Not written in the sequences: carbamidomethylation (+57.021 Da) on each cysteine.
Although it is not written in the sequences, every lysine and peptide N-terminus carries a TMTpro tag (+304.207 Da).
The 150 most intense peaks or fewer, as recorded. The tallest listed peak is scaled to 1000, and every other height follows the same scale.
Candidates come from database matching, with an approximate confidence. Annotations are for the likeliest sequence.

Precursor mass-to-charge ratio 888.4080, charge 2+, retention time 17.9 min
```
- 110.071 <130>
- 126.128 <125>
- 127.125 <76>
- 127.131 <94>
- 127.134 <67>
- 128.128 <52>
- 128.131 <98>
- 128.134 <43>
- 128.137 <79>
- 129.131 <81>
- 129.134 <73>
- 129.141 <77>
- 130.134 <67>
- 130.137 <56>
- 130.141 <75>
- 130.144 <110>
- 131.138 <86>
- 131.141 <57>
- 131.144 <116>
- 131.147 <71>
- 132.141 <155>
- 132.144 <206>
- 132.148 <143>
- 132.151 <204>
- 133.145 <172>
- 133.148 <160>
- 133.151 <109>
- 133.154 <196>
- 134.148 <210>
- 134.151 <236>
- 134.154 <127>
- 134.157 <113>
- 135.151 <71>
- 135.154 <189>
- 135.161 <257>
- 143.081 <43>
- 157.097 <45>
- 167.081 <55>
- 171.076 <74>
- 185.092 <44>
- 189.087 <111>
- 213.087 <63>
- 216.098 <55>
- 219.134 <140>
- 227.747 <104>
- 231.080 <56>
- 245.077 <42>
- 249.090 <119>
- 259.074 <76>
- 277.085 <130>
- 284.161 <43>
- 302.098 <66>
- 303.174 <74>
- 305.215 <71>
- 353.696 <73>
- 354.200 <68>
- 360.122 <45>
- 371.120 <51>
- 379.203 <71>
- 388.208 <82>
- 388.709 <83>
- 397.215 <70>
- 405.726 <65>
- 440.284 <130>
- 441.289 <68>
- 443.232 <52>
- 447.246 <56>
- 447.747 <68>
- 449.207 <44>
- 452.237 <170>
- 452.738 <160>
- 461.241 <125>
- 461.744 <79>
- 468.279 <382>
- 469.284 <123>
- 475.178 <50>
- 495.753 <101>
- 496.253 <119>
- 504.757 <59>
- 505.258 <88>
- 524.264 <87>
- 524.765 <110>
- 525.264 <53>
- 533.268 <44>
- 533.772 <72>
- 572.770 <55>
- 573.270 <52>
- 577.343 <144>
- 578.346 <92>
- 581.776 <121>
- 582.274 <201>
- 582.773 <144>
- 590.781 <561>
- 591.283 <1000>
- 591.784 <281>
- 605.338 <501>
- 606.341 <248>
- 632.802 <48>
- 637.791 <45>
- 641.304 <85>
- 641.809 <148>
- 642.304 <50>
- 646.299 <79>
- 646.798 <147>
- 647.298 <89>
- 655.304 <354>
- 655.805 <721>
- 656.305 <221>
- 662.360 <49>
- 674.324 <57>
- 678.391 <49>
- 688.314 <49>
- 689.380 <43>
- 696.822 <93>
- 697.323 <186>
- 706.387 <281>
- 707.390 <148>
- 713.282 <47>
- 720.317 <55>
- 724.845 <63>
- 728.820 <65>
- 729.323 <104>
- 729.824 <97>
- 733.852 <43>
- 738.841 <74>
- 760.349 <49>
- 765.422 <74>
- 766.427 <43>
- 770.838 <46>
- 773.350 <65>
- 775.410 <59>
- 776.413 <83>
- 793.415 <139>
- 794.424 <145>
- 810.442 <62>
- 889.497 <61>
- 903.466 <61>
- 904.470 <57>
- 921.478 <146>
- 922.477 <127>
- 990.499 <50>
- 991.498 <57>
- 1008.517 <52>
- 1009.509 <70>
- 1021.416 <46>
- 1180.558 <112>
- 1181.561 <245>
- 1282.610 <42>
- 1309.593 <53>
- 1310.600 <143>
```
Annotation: 219.134: y2 +SL, 468.279: b1 +Y, 605.338: b2 +H, 706.387: b3 +T, 793.415: b4 +S, 921.478: b5 +Q, 1008.517: b6 +S, 504.757: b6²⁺, 533.268: b7²⁺ +G, 1180.558: b8 +D, 590.781: b8²⁺, 1309.593: b9 +E, 655.304: b9²⁺, 728.820: b10²⁺ +M[Oxidation], 449.207: y4-H2O, 775.410: b4-H2O, 903.466: b5-H2O, 990.499: b6-H2O, 495.753: b6-H2O²⁺, 524.264: b7-H2O²⁺, 581.776: b8-H2O²⁺, 582.274: b8-NH3²⁺, 646.299: b9-H2O²⁺, 646.798: b9-NH3²⁺, 720.317: b10-NH3²⁺, 770.838: b11-NH3²⁺, 440.284: a1, 577.343: a2, 678.391: a3, 765.422: a4, 171.076: int(TS-H2O), 189.087: int(TS), 216.098: int(SQ), 231.080: int(M[Oxidation]T-H2O), 245.077: int(DE), 249.090: int(M[Oxidation]T), 259.074: int(EM[Oxidation]-H2O), 277.085: int(EM[Oxidation]), 302.098: int(GDE), 110.071: H immonium, 305.215: cleaved tag, 126.128: tag reporter, 127.125: tag reporter, 127.131: tag reporter, 127.134: tag reporter, 128.128: tag reporter, 128.131: tag reporter, 128.134: tag reporter, 128.137: tag reporter, 129.131: tag reporter, 129.134: tag reporter, 129.141: tag reporter, 130.134: tag reporter, 130.137: tag reporter, 130.141: tag reporter, 130.144: tag reporter, 131.138: tag reporter, 131.141: tag reporter, 131.144: tag reporter, 131.147: tag reporter, 132.141: tag reporter, 132.144: tag reporter, 132.148: tag reporter, 132.151: tag reporter, 133.145: tag reporter, 133.148: tag reporter, 133.151: tag reporter, 133.154: tag reporter, 134.148: tag reporter, 134.151: tag reporter, 134.154: tag reporter, 134.157: tag reporter, 135.151: tag reporter, 135.154: tag reporter, 135.161: tag reporter, 441.289: a1 13C, 469.284: b1 13C, 496.253: b6-H2O²⁺ 13C, 524.765: b7-H2O²⁺ 13C, 525.264: b7-H2O²⁺ 13C2, 578.346: a2 13C, 582.773: b8-NH3²⁺ 13C, 606.341: b2 13C, 647.298: b9-NH3²⁺ 13C, 707.390: b3 13C, 729.323: b10²⁺ 13C, 729.824: b10²⁺ 13C2, 766.427: a4 13C, 904.470: b5-H2O 13C, 922.477: b5 13C, 991.498: b6-H2O 13C
Assignment: YHTSQSGDEM[Oxidation]TSL (99%)
Mods: oxidation on M10
Elemental formula: C67[13C]7H115N17[15N]2O29S
Theoretical neutral mass: 1774.8004 Da
Mass error: +0.6 ppm
Matched intensity: 63%
Source protein: Heat shock protein HSP 90-beta (HSP90AB1, P08238)
Location: 457-469
Protein's organism: Homo sapiens
Termini: one end was not made by the enzyme

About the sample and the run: Sample origin: Homo sapiens. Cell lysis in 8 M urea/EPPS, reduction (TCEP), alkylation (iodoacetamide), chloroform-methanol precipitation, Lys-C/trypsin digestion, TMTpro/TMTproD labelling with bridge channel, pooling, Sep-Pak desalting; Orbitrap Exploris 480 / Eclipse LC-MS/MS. Experimental condition: material: cells. The protease here was trypsin. For these spectra the fragmentation method was HCD.